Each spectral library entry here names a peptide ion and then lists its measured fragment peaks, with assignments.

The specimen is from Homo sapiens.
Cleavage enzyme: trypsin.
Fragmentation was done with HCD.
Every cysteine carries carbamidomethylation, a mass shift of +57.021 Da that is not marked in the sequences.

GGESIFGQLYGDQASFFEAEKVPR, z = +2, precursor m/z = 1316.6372
pk 120.08 144 (imm F)
pk 173.13 87
pk 175.12 183 (y1)
pk 186.09 151 (GQ internal)
pk 187.07 82 (GE internal)
pk 199.07 109 (ES-18 internal)
pk 217.08 111 (ES internal)
pk 223.11 120
pk 225.76 67
pk 244.09 146 (b3)
pk 252.13 79
pk 255.15 116 (y2-17)
pk 272.17 999 (y2)
pk 286.10 101
pk 299.17 103 (GQL internal)
pk 312.16 118
pk 313.11 403 (b4-18)
pk 331.12 384 (b4)
pk 333.16 420 (FGQ internal)
pk 371.24 315 (y3)
pk 381.18 132
pk 391.16 79
pk 398.20 229
pk 399.19 155
pk 401.22 100
pk 404.16 74
pk 408.19 89
pk 409.17 124
pk 416.21 259 (a5)
pk 426.20 185 (b5-18)
pk 444.21 97 (b5)
pk 446.24 147 (IFGQ internal)
pk 460.18 96
pk 485.79 75
pk 499.34 418 (y4)
pk 545.27 99
pk 563.28 86
pk 573.27 136 (b6-18)
pk 616.31 83
pk 628.38 170 (y5)
pk 644.31 88
pk 649.31 98
pk 699.42 475 (y6)
pk 741.33 90
pk 758.35 165 (b8-18)
pk 828.46 228 (y7)
pk 872.92 109
pk 955.50 92
pk 975.53 264 (y8)
pk 984.98 76
pk 1095.04 90 (y19(2+))
pk 1122.60 192 (y9)
pk 1209.63 535 (y10)
pk 1280.66 295 (y11)
pk 1391.69 230 (y12-17)
pk 1408.72 505 (y12)
pk 1410.76 92
pk 1523.76 169 (y13)
pk 1562.79 95
pk 1580.77 917 (y14)
pk 1586.74 74
pk 1743.84 645 (y15)
pk 1856.91 336 (y16)
pk 1857.92 437 (y16+i)
Probability: 99%